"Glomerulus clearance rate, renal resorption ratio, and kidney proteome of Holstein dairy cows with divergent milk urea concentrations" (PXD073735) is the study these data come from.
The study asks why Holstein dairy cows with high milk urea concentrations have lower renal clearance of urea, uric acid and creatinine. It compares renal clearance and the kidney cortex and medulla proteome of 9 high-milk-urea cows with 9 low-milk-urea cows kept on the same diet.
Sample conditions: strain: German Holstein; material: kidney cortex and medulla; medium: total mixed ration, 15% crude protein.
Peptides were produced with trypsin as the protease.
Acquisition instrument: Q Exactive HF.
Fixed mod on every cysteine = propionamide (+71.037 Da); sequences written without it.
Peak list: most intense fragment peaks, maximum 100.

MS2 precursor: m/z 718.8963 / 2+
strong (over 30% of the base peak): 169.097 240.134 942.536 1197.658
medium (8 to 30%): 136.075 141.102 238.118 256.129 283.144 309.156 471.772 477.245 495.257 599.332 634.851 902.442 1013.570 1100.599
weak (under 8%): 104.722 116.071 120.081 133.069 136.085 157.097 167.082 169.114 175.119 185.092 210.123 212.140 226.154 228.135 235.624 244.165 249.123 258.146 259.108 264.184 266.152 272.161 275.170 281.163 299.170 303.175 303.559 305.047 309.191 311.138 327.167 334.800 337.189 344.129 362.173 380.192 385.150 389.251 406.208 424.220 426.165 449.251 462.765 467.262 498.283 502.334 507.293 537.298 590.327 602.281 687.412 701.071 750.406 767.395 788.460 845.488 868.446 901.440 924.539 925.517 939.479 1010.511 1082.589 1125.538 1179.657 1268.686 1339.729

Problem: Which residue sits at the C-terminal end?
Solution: Arginine (R)

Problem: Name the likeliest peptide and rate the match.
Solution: PAAPSAPGTGQLTLR
Conf.: 0.99

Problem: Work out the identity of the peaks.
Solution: 175.119: y1+; 389.251: y3+; 502.334: y4+; 687.412: y6+; 788.460: y7+; 845.488: y8+; 942.536: y9+; 471.772: y9++; 1013.570: y10+; 507.293: y10++; 1100.599: y11+; 1197.658: y12+; 599.332: y12++; 1268.686: y13+; 634.851: y13++; 1339.729: y14+; 169.097: b2+; 240.134: b3+; 337.189: b4+; 424.220: b5+; 495.257: b6+; 925.517: y9-NH3+; 462.765: y9-H2O++; 498.283: y10-H2O++; 1082.589: y11-H2O+; 1179.657: y12-H2O+; 590.327: y12-H2O++; 406.208: b5-H2O+; 477.245: b6-H2O+; 141.102: a2+; 212.140: a3+; 309.191: a4+; 467.262: a6+; 157.097: int(PS-CO); 167.082: int(PS-H2O); 185.092: int(PS); 238.118: int(APS-H2O); 256.129: int(APS); 299.170: int(GQL); 327.167: int(AAPS)

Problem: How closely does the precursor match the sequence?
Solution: The calculated m/z is 718.8964, so the error is -0.2 ppm.

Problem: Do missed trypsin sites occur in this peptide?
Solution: No, none.

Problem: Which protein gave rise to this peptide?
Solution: Synaptic vesicle membrane protein VAT-1 homolog (VAT1, F1MUP9), residues 77 to 91.